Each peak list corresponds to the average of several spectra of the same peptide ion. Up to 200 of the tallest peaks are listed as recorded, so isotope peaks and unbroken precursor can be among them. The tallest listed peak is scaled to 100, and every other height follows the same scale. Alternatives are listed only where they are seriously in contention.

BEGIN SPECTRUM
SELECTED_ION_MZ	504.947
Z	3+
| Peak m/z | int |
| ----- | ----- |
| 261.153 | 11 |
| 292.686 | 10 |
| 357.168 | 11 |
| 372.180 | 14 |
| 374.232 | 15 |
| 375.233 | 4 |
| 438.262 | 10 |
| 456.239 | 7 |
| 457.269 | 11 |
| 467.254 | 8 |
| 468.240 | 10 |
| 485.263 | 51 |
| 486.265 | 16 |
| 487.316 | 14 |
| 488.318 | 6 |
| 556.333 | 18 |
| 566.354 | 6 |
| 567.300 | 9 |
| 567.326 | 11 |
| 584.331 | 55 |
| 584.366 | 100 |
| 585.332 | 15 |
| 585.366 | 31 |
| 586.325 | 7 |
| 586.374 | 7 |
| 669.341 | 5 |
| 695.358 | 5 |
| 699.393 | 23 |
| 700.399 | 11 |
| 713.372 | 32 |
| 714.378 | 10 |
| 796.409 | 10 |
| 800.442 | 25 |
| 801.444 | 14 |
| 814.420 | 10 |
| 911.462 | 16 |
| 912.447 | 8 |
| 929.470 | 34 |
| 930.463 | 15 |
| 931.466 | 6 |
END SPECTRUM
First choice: KDQLVETDPLLNK, confident
Modified residues: none
Chemical formula: C66H113N17O23
Monoisotopic mass: 1511.8195 Da
Intensity explained: 85%
Cleavages seen: 9 of 12
Order taken from the database: K1-Q3, N12-K13
Labelled peaks: 584.37 -> y5, 584.33 -> b5, 485.26 -> b4, 713.37 -> b6, 585.37 -> y5 13C, 800.44 -> y7, 699.39 -> y6, 556.33 -> a5, 486.27 -> b4 13C, 374.23 -> y3, 585.33 -> b5 13C, 372.18 -> b3, 487.32 -> y4, 801.44 -> y7 13C, 457.27 -> a4, 357.17 -> internal DQL, 261.15 -> y2, 700.40 -> y6 13C, 714.38 -> b6 13C, 468.24 -> b4-NH3, 796.41 -> b7-H2O, 814.42 -> b7, 292.69 -> y5++, 438.26 -> internal PLLN, 567.30 -> b5-NH3, 467.25 -> b4-H2O, 586.37 -> y5 13C2, 456.24 -> y8-H2O++, 586.33 -> b5 13C2, 488.32 -> y4 13C, 695.36 -> b6-H2O, 375.23 -> y3 13C

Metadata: Sample from Zea mays. Which fragmentation method? CID.